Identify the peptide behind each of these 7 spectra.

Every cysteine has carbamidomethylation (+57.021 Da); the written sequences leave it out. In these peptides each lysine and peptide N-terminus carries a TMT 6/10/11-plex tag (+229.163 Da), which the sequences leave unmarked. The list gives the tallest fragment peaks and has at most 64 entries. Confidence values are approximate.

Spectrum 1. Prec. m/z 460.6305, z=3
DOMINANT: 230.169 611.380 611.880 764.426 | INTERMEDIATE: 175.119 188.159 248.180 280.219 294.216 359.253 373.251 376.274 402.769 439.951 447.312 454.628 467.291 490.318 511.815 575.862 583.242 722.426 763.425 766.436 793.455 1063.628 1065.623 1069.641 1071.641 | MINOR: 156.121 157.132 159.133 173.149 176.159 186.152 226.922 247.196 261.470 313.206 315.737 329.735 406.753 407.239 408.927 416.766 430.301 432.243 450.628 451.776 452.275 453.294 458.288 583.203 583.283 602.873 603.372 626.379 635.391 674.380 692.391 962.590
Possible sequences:
* KASSTAK [confident, 99%]
Mass error: -4.0 ppm; Intensity explained: 33%; Cleavages seen: 6 of 6; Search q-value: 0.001
Fragment assignments: 230.169 intact tag | 294.216 b1++ | 329.735 b2++ | 373.251 b3++ | 376.274 y1 | 416.766 b4++ | 447.312 y2 | 454.628 p-H2O+++ | 458.288 b5-H2O++ | 467.291 b5++ | 635.391 y4 | 722.426 y5 | 793.455 y6

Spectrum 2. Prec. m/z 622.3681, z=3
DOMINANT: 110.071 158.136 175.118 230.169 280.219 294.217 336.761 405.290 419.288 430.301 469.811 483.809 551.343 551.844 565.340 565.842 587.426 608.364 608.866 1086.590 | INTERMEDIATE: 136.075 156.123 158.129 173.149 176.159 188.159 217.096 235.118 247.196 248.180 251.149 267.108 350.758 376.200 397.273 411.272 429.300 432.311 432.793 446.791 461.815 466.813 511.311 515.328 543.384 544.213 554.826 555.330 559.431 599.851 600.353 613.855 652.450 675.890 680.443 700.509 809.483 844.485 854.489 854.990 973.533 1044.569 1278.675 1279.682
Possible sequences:
* KPHAESLELQVR [confident, 99%]
Mass error: -6.0 ppm; Intensity explained: 28%; Cleavages seen: 7 of 11; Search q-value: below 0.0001
Fragment assignments: 110.071 imm. H | 175.118 y1 | 230.169 intact tag | 294.217 b1++ | 411.272 b3++ | 446.791 b4++ | 511.311 b5++ | 515.328 y4 | 554.826 b6++ | 555.330 b6++ isotope | 559.431 a1 | 587.426 b1 | 675.890 b8++ | 844.485 y7 | 973.533 y8 | 1044.569 y9 | 1278.675 y11 | 1279.682 y11 isotope

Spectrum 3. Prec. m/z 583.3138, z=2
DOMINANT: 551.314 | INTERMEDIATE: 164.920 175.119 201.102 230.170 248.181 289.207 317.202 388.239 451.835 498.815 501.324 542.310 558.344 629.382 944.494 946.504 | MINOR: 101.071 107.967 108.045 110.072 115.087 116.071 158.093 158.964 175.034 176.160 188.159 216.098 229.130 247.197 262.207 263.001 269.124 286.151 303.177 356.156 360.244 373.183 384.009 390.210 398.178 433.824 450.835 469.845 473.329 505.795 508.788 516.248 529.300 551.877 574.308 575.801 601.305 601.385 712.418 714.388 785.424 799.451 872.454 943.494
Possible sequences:
* SALGAM[Oxidation]SQR [confident, 99%]
Mass error: +0.6 ppm; Intensity explained: 64%; Cleavages seen: 8 of 8; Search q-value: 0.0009
Fragment assignments: 101.071 imm. Q | 158.093 y1-NH3 | 175.119 y1 | 230.170 intact tag | 269.124 y4++ | 286.151 y2-NH3 | 289.207 a1 | 303.177 y2 | 317.202 b1 | 360.244 a2 | 373.183 y3-NH3 | 388.239 b2 | 390.210 y3 | 473.329 a3 | 501.324 b3 | 551.314 p-CH4SO++ | 558.344 b4 | 574.308 p-H2O++ | 601.305 y6-CH4SO | 601.385 a5 | 629.382 b5 | 712.418 b6-CH4SO | 714.388 y7-CH4SO | 785.424 y8-CH4SO | 799.451 b7-CH4SO

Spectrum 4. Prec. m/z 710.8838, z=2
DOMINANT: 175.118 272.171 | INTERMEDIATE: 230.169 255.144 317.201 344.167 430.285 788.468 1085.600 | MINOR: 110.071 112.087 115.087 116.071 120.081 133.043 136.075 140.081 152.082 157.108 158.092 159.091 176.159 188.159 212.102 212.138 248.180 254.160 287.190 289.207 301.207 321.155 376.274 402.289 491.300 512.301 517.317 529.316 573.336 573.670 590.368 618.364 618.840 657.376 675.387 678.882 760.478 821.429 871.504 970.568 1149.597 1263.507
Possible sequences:
* SISTGLM[Oxidation]VDPR [confident, 99%]
Mass error: -4.5 ppm; Intensity explained: 79%; Cleavages seen: 8 of 10; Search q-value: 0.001
Fragment assignments: 112.087 imm. R-NH3 | 157.108 y1-H2O | 158.092 y1-NH3 | 175.118 y1 | 230.169 intact tag | 254.160 y2-H2O | 255.144 y2-NH3 | 272.171 y2 | 289.207 a1 | 317.201 b1 | 402.289 a2 | 430.285 b2 | 517.317 b3 | 590.368 a4 | 618.364 b4 | 657.376 b5-H2O | 675.387 b5 | 678.882 p-CH4SO++ | 760.478 a6 | 788.468 b6 | 871.504 b7-CH4SO | 970.568 b8-CH4SO | 1085.600 b9-CH4SO | 1149.597 b9

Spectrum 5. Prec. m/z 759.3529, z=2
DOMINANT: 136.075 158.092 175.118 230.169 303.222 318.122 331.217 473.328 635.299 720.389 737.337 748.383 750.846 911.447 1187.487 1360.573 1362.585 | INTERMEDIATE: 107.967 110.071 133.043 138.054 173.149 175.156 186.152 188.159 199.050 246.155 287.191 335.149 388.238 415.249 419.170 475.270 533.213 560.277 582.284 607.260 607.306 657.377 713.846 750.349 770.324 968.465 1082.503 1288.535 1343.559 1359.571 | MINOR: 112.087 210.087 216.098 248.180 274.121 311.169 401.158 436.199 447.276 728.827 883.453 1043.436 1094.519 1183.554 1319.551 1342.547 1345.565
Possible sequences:
* TGSCLYGNTCR [confident, 99%]
Mass error: -3.5 ppm; Intensity explained: 66%; Cleavages seen: 10 of 10; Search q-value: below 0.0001
Fragment assignments: 112.087 imm. R-NH3 | 133.043 imm. C(cam) | 136.075 imm. Y | 158.092 y1-NH3 | 175.118 y1 | 216.098 int(NT) | 230.169 intact tag | 274.121 int(CL) | 303.222 a1 | 318.122 y2-NH3 | 331.217 b1 | 335.149 y2 | 388.238 b2 | 419.170 y3-NH3 | 436.199 y3 | 447.276 a3 | 475.270 b3 | 533.213 y4-NH3 | 607.260 y5 | 607.306 a4 | 635.299 b4 | 720.389 a5 | 748.383 b5 | 750.349 p-H2O++ | 750.846 p-NH3++ | 770.324 y6 | 883.453 a6 | 911.447 b6 | 968.465 b7 | 1043.436 y8 | 1082.503 b8 | 1183.554 b9 | 1187.487 y10

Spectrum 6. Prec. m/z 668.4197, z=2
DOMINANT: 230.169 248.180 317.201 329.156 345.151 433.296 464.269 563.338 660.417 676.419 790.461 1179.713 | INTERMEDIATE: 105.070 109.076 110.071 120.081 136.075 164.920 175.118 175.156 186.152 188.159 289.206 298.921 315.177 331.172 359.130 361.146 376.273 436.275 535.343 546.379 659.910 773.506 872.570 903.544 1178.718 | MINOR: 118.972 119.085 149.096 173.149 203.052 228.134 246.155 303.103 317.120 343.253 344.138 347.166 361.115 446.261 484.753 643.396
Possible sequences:
* SFVLNLGK [confident, 99%]
Mass error: -5.9 ppm; Intensity explained: 56%; Cleavages seen: 7 of 7; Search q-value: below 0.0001
Fragment assignments: 120.081 imm. F | 228.134 int(LN) | 230.169 intact tag | 289.206 a1 | 317.201 b1 | 376.273 y1 | 433.296 y2 | 436.275 a2 | 446.261 b2-H2O | 464.269 b2 | 535.343 a3 | 546.379 y3 | 563.338 b3 | 643.396 y4-NH3 | 659.910 p-NH3++ | 660.417 y4 | 676.419 b4 | 773.506 y5 | 790.461 b5 | 872.570 y6 | 903.544 b6

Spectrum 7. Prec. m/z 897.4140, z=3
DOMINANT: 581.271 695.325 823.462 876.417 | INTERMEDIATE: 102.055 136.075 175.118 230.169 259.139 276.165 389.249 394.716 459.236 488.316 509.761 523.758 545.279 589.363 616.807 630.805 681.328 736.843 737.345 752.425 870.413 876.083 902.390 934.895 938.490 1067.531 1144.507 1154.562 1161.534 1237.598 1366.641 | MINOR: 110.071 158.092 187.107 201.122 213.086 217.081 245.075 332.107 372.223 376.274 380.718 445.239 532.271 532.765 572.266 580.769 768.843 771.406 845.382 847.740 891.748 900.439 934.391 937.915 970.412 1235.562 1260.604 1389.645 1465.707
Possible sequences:
* IRCEEEDVEM[Oxidation]SEDAYTVLTR [confident, 99%]
Mass error: -7.9 ppm; Intensity explained: 82%; Cleavages seen: 16 of 19; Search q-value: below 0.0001
Fragment assignments: 102.055 imm. E | 136.075 imm. Y | 158.092 y1-NH3 | 175.118 y1 | 201.122 int(TV) | 217.081 int(SE) | 230.169 intact tag | 245.075 int(ED) | 259.139 y2-NH3 | 276.165 y2 | 332.107 int(SED) | 372.223 y3-NH3 | 389.249 y3 | 394.716 b4++ | 459.236 b5++ | 488.316 y4 | 523.758 b6++ | 572.266 b7-H2O++ | 581.271 b7++ | 589.363 y5 | 630.805 b8++ | 695.325 b9++ | 752.425 y6 | 768.843 b10++ | 823.462 y7 | 876.083 p-CH4SO+++ | 876.417 p-CH4SO+++ isotope | 891.748 p-NH3+++ | 900.439 b5-NH3 | 934.391 b13++ | 934.895 b13++ isotope | 938.490 y8 | 1067.531 y9 | 1144.507 b7-NH3 | 1154.562 y10 | 1161.534 b7 | 1237.598 y11-CH4SO | 1260.604 b8 | 1366.641 y12-CH4SO | 1389.645 b9 | 1465.707 y13-CH4SO

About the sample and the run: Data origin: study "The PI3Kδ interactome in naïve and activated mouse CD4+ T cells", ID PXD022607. The biological material was derived from Mus musculus. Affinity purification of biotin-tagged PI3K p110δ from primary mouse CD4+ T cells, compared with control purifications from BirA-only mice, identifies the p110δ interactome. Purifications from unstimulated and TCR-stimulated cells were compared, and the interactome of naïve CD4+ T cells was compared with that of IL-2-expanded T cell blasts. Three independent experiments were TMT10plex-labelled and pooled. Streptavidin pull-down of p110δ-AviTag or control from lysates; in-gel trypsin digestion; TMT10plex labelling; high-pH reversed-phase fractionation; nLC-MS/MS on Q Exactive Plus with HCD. Conditions of this sample: material: CD4+ T cell blasts; extract: streptavidin affinity purification; mixed: p110δ-AviTag vs control pull-down, unstimulated vs TCR-stimulated. The digesting enzyme was trypsin. Spectra from Q Exactive Plus, fragmentation method HCD.